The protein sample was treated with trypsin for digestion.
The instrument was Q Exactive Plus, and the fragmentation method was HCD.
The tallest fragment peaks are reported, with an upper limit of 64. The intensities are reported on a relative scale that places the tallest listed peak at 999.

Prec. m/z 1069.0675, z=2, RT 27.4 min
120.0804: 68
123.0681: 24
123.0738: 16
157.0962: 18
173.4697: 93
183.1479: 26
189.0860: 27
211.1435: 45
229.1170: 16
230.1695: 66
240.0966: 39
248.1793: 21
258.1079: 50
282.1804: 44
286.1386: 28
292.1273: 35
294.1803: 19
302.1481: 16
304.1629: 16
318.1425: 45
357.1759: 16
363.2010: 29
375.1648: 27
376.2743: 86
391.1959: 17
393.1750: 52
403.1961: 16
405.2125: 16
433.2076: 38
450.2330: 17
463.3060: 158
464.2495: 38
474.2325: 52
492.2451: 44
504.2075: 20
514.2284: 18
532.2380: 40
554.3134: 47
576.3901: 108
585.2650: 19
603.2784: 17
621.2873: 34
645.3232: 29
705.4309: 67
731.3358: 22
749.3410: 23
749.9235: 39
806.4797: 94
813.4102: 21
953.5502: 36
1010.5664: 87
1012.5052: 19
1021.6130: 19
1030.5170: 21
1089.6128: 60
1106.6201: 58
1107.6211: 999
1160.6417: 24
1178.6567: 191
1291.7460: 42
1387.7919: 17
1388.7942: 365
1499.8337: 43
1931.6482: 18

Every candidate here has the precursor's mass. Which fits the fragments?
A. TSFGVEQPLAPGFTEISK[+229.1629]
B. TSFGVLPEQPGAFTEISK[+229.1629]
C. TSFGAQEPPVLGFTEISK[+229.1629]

Selected: A, TSFGVEQPLAPGFTEISK[+229.1629].

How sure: almost certain
Peak labels: 120.0804 is Imm-F; 157.0962 is int GV; 183.1479 is int PL-CO; 189.0860 is b2; 211.1435 is int PL; 229.1170 is int VE; 230.1695 is intact tag; 240.0966 is int EQ-H2O; 258.1079 is int EQ; 282.1804 is int PLA; 286.1386 is int GVE; 292.1273 is int SFG; 302.1481 is int PGF; 304.1629 is int FGV; 318.1425 is b3-H2O; 357.1759 is int VEQ; 375.1648 is b4-H2O; 376.2743 is y1; 391.1959 is int SFGV; 393.1750 is b4; 403.1961 is int PGFT; 433.2076 is int FGVE; 463.3060 is y2; 464.2495 is a5; 474.2325 is b5-H2O; 492.2451 is b5; 532.2380 is int PGFTE; 576.3901 is y3; 603.2784 is b6-H2O; 621.2873 is b6; 645.3232 is int PGFTEI; 705.4309 is y4; 731.3358 is b7-H2O; 749.3410 is b7; 749.9235 is y12-H2O^2+; 806.4797 is y5; 953.5502 is y6; 1010.5664 is y7; 1012.5052 is b10-H2O; 1030.5170 is b10; 1089.6128 is y8-H2O; 1107.6211 is y8; 1160.6417 is y9-H2O; 1178.6567 is y9; 1291.7460 is y10; 1388.7942 is y11; 1499.8337 is y12-NH3